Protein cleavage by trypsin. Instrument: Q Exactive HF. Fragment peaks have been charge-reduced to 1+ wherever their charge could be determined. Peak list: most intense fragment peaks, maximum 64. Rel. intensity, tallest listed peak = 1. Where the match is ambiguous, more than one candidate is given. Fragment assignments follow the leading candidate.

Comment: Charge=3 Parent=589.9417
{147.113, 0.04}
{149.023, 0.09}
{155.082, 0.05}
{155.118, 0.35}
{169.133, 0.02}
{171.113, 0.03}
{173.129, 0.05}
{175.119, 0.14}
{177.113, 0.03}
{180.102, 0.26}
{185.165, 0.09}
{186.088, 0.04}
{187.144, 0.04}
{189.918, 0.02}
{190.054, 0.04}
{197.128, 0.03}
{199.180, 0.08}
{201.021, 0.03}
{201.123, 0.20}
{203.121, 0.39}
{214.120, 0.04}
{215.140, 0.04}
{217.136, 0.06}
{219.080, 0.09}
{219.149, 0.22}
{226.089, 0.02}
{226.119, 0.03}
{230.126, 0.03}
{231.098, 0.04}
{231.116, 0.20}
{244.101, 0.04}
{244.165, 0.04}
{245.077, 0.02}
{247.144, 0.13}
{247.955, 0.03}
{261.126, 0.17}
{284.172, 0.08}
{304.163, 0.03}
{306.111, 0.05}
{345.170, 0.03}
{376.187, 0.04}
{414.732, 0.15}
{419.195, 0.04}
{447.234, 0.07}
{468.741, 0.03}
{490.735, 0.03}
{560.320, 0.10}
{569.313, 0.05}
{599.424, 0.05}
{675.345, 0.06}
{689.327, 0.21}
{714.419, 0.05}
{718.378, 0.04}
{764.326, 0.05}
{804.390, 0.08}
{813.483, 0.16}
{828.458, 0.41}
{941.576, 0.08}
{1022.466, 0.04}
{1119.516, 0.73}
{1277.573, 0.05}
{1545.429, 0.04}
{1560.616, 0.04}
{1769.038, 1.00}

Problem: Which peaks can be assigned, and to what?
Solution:
m/z 147.113: y1
m/z 203.121: a2
m/z 231.116: b2
m/z 284.172: y2
m/z 306.111: internal-M[+15.9949]AS
m/z 419.195: internal-LM[+15.9949]AS
m/z 447.234: y3
m/z 560.320: y4
m/z 675.345: y5
m/z 804.390: y6
m/z 1022.466: y8
m/z 1119.516: y9
m/z 1277.573: y11

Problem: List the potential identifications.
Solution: VMLM[+15.9949]ASPSMEDLYHK (99%)